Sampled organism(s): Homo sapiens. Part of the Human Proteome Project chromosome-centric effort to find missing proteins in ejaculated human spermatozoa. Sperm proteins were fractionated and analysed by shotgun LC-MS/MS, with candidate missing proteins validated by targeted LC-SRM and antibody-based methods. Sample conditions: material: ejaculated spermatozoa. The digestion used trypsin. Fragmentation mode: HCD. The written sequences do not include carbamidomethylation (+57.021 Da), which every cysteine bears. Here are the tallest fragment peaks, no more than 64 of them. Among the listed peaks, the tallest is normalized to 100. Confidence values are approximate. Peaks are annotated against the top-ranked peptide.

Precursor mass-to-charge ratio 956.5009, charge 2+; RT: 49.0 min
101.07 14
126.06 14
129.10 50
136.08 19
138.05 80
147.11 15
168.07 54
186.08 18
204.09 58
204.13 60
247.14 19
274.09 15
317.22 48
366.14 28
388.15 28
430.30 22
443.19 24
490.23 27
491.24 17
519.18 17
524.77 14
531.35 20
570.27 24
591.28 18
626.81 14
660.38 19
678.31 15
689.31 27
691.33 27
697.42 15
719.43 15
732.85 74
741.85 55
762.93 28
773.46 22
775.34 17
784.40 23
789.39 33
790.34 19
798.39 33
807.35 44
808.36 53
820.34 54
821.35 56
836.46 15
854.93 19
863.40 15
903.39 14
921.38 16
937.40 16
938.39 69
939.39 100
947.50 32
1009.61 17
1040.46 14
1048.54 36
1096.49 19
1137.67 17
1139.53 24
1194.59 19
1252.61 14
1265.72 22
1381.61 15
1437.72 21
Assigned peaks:
y(1): 147.11
y(2): 204.13
y(3): 317.22
y(4): 430.30
y(5): 531.35
y(6): 660.38
y(9): 1009.61
y(10): 1137.67
y(11): 1265.72
y(12)++: 697.42
y(13)++: 762.93
b(4): 388.15
b(5): 519.18
b(7): 775.34
b(8): 903.39
b(9): 1040.46
b(10): 1139.53
b(10)++: 570.27
b(11): 1252.61
b(11)++: 626.81
b(12)++: 691.33
b(13)++: 741.85
b(14)++: 798.39
b(15)++: 854.93
y(1)-H2O: 129.10
b(13)-H2O++: 732.85
b(14)-H2O++: 789.39
parent-H2O++: 947.50
imm(Q): 101.07
Best candidate: GTNDMKQQHVIETLIGK
Confidence: secure
PTMs: none | Theoretical neutral mass: 1910.9884 Da | Protein: T-complex protein 1 subunit epsilon (CCT5, P48643) | Residues: 497-513 | Protein's organism: Homo sapiens | Observed mass: 1910.987 Da | Order not fixed by the main ion series: G1-D4